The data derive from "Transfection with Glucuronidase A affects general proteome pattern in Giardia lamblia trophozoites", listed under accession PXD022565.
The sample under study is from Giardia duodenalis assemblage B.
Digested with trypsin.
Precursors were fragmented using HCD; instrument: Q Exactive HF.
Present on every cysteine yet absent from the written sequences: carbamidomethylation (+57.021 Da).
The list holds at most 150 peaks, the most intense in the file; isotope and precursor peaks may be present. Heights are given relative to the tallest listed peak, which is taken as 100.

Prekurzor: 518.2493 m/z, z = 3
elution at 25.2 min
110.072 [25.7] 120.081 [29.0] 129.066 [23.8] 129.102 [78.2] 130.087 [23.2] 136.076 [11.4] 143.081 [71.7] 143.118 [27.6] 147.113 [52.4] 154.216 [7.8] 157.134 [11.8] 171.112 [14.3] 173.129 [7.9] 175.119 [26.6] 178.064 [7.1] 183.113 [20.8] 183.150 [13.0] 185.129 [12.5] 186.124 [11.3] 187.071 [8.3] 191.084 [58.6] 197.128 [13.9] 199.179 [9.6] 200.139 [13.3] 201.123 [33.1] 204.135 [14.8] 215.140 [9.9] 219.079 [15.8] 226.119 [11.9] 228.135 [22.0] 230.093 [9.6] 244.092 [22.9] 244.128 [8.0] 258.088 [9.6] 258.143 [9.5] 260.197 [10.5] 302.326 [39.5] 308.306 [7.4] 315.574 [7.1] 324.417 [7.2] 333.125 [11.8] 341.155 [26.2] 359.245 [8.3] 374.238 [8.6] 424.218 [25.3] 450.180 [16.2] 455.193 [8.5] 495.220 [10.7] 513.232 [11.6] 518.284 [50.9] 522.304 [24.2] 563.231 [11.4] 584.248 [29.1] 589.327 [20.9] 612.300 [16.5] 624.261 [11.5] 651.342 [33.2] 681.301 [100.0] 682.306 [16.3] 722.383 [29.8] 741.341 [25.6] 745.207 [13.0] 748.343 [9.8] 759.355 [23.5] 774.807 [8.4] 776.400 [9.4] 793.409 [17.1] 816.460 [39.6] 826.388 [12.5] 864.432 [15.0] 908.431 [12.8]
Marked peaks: 681.301 is y6+, 129.102 is y1-H2O+, 147.113 is y1+, 584.248 is y5+, 341.155 is y6++, 741.341 is b7-H2O+, 424.218 is y4+, 759.355 is b7+, 130.087 is y1-NH3+, 612.300 is b6-H2O+, 682.306 is y6+ M+1, 204.135 is y2+, 513.232 is b5-H2O+, 136.076 is imm Y, 186.124 is y2-H2O+
Assignment: ETDKGVEIPCGYGK - 90%
Formula: C66H105N17O24S
Error: +1.4 ppm
Cleavages seen: 6 of 13
Precursor neutral mass: 1551.726 Da